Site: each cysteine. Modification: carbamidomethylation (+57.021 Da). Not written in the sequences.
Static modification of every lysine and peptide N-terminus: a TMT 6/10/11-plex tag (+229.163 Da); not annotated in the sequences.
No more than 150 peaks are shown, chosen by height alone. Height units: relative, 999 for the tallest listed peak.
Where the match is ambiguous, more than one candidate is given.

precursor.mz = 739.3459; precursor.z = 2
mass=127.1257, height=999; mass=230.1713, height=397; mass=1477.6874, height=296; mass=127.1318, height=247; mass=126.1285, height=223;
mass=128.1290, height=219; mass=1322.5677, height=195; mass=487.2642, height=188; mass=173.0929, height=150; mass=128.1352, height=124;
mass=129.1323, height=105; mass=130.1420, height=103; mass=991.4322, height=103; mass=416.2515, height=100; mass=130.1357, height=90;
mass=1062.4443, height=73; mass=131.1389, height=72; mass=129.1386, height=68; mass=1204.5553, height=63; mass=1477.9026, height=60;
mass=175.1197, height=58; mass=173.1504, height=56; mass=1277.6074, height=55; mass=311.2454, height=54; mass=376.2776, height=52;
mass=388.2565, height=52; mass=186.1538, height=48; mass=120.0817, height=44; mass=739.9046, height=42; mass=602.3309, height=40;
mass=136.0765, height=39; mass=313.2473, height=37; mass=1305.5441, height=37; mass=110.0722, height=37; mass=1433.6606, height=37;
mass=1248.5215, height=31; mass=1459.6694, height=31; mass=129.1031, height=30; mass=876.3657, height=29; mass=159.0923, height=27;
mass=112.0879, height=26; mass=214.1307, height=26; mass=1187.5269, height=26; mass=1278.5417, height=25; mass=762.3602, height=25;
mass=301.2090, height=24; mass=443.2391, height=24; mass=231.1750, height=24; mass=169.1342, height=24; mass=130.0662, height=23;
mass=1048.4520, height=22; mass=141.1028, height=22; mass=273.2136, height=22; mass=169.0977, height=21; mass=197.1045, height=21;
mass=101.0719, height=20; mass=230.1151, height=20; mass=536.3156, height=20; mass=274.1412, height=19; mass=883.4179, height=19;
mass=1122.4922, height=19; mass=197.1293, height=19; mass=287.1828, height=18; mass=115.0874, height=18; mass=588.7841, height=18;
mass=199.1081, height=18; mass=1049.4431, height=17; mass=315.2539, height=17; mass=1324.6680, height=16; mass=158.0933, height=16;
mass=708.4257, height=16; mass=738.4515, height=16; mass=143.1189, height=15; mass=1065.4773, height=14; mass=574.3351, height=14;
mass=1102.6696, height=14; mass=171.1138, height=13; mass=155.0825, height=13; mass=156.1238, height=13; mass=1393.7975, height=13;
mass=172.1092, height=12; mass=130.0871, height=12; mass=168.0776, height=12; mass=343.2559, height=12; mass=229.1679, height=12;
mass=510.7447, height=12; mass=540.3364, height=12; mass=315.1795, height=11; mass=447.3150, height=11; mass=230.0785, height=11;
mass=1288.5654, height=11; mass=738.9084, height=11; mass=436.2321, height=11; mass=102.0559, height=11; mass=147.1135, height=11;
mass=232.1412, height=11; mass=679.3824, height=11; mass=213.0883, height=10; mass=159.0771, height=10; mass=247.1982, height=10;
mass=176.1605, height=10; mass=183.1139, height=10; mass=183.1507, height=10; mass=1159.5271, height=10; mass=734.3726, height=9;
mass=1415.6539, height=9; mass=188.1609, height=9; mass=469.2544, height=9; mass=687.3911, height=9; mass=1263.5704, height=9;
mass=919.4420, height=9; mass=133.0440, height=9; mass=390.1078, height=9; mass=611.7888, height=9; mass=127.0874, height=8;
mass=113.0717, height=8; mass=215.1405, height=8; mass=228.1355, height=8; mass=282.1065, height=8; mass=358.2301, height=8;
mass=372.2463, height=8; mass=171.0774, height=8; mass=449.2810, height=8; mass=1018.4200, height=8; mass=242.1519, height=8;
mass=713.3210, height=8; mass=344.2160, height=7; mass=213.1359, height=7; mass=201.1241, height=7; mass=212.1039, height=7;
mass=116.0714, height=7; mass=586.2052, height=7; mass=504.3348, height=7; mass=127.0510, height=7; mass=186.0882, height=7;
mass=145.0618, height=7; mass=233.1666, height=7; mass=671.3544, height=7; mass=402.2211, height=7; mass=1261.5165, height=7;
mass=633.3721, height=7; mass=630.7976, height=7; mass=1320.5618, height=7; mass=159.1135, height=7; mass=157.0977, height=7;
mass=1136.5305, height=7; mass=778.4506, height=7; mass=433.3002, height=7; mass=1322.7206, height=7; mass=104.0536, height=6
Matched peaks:
reporter	127.1257
cleaved tag	230.1713
parent	1477.6874
reporter	127.1318
reporter	126.1285
reporter	128.1290
y5	487.2642
y2	173.0929
reporter	128.1352
reporter	129.1323
reporter	130.1420
b5	991.4322
b1	416.2515
reporter	130.1357
y9	1062.4443
reporter	131.1389
reporter	129.1386
b7	1204.5553
a1	388.2565
b2	602.3309
y8	876.3657
W immonium	159.0923
R-17 immonium	112.0879
b7-17	1187.5269
b3	762.3602
cleaved tag 13C	231.1750
b6	1048.4520
y3	274.1412
a2	574.3351
y2-18	155.0825
internal GRT	315.1795
a3	734.3726
y5-18	469.2544
C(cam) immonium	133.0440
internal CND	390.1078
Proposed peptides:
1. WWCNDGRTPG (high)
Modifications: only the fixed ones
Molecular formula: C62[13C]4H93N18[15N]O18S
Share of listed intensity explained: 65%
Cleavages seen: 7 of 9
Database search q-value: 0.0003
Taxon: Gallus gallus

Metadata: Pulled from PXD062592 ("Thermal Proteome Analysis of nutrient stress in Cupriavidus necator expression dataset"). The sample comes from Cupriavidus necator H16. Experimental condition: strain: H16; material: cells. Enzymatic digestion was performed using trypsin. MS/MS acquired on Q Exactive. The peak lists were processed by MaxQuant, which moves fragments of known charge to their 1+ m/z.